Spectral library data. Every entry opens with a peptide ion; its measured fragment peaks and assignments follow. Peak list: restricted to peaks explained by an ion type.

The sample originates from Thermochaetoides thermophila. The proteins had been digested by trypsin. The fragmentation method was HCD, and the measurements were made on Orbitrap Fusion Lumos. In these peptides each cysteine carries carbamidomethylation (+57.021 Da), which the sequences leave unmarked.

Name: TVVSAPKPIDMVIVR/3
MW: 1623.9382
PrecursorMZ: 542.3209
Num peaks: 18
187.107 4 int(VS)
201.123 51 b2
226.155 50 int(PK)
297.192 5 int(APK)
300.192 4 b3
387.271 8 y3
471.776 9 y8 2+
486.340 4 y4
535.822 7 y9 2+
584.349 26 y10 2+
617.379 12 y5
619.867 12 y11 2+
663.383 35 y12 2+
712.917 77 y13 2+
732.406 9 y6
942.542 100 y8
1070.635 7 y9
1167.688 14 y10
ID confidence: 99%

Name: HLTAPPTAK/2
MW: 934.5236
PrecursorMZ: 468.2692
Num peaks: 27
200.139 4 y2-H2O
218.150 15 y2
223.155 80 a2
251.150 87 b2
260.647 7 b5 2+
278.149 6 int(PPT-H2O)
296.161 8 int(PPT)
319.198 5 y3
350.693 4 b7-H2O 2+
352.197 5 b3
367.198 8 int(TAPP)
398.238 3 y4-H2O
405.224 7 b4-H2O
416.249 9 y4
423.234 25 b4
459.263 22 prec-H2O 2+
495.292 15 y5-H2O
513.302 100 y5
520.285 4 b5
584.339 16 y6
667.375 7 y7-H2O
685.386 72 y7
700.375 11 b7-H2O
718.387 4 b7
780.461 4 y8-H2O
789.425 8 b8
798.470 31 y8
ID confidence: 99%

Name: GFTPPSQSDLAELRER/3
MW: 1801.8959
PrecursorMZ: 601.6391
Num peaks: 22
181.097 6 int(TP-H2O)
199.108 3 int(TP)
205.097 13 b2
278.150 3 a3
287.177 5 y4 2+
306.145 8 b3
443.759 11 y7 2+
499.928 88 y13 3+
544.789 3 y9 2+
573.347 2 y4
595.636 3 prec-H2O 3+
608.818 4 y10 2+
612.263 6 int(PPSQSD)
652.334 20 y11 2+
691.855 3 y12-H2O 2+
692.351 4 y12-NH3 2+
700.860 100 y12 2+
740.381 5 y13-H2O 2+
740.877 8 y13-NH3 2+
749.387 87 y13 2+
799.910 16 y14 2+
886.510 6 y7
ID confidence: 99%